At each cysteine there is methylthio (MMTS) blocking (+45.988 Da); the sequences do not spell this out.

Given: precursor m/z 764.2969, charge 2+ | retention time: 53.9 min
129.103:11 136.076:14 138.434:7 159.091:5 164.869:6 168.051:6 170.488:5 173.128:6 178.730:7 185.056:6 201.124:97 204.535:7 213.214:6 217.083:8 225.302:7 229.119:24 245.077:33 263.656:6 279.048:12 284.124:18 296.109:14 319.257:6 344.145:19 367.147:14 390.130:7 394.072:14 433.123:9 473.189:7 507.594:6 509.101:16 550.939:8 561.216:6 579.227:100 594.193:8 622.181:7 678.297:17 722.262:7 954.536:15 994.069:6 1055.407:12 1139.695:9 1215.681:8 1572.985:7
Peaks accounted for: 296.109 [y2+], 367.147 [y3+], 579.227 [y5+], 678.297 [y6+], 1055.407 [y9+], 229.119 [b2+], 344.145 [b3+], 473.189 [b4+], 622.181 [b5+], 129.103 [y1-H2O+], 561.216 [y5-H2O+], 201.124 [a2+], 594.193 [a5+], 217.083 [int DE-CO], 245.077 [int DE], 279.048 [int EC], 284.124 [int PDA], 394.072 [int DEC], 433.123 [int PDAC], 509.101 [int DECD]
Possible sequences:
1. DIDECDIVPDACK | near certain, 99%
Modifications: only the fixed ones
Precursor error: +2.0 ppm
Share of listed intensity explained: 73%
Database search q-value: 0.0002
Protein match: EGF-containing fibulin-like extracellular matrix protein 1 (Efemp1, Q8BPB5)
Neutral mass: 1526.579 Da
Stretches of unproven order: D1-I2, D6-I7, P9-D10, C12-K13

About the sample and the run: The sample was sourced from Mus musculus. The protease used was trypsin. Recorded on Q Exactive HF-X.